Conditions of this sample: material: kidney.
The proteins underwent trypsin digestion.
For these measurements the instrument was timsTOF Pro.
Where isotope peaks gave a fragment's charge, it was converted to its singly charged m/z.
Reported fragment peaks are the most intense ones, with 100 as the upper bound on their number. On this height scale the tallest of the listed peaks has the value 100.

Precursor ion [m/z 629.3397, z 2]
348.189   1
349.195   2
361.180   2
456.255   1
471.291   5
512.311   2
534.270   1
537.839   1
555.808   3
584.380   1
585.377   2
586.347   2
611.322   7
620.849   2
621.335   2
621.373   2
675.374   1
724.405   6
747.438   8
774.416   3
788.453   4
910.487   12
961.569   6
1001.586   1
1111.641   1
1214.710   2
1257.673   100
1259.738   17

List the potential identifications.
- FK[Lactyl]WIHIEGR, probability 90%

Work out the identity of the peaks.
b2 348.19
y3 361.18
y4-H2O 456.26
b3 534.27
y8^2+ 555.81
y5 611.32
y6 724.41
y7 910.49
prec 1257.67